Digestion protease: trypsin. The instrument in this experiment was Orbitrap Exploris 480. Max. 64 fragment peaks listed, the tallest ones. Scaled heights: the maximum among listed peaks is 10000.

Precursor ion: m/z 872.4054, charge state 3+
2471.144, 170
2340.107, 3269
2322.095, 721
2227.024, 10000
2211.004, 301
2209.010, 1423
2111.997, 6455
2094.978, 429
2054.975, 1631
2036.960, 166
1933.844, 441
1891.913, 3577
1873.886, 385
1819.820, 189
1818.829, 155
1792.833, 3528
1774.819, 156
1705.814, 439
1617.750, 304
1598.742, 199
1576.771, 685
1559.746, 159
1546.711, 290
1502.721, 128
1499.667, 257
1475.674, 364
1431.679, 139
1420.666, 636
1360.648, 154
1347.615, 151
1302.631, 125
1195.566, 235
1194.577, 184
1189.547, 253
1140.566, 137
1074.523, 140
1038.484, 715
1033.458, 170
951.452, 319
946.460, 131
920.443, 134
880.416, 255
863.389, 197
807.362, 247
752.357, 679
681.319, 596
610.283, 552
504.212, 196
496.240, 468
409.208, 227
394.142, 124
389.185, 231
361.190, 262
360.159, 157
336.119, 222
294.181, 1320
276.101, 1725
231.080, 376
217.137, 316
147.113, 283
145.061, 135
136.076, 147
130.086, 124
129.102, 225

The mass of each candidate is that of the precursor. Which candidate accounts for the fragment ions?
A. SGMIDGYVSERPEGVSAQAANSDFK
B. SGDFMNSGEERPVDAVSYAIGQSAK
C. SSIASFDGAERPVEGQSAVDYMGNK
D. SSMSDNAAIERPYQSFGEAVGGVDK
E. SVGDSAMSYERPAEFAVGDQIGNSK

A, i.e. SGMIDGYVSERPEGVSAQAANSDFK. Match counts for b and y ions: 26 for A, 3 for B, 2 for C, 1 for D and 2 for E.

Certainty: 0.99
Explained peaks:
129.102 y_1-H2O
130.086 y_1-NH3
136.076 immonium Y
145.061 b_2
147.113 y_1
276.101 b_3
294.181 y_2
336.119 int(DGY)
360.159 int(MID)
361.190 a_4
389.185 b_4
409.208 y_3
496.240 y_4
504.212 b_5
610.283 y_5
681.319 y_6
752.357 y_7
863.389 y_8-NH3
880.416 y_8
946.460 y_18^2+
951.452 y_9
1038.484 y_10
1194.577 y_12
1420.666 y_14
1576.771 y_15
1705.814 y_16
1774.819 y_17-H2O
1792.833 y_17
1873.886 y_18-H2O
1891.913 y_18
2036.960 y_19-H2O
2054.975 y_19
2094.978 y_20-NH3
2111.997 y_20
2209.010 y_21-H2O
2227.024 y_21
2322.095 y_22-H2O
2340.107 y_22
2471.144 y_23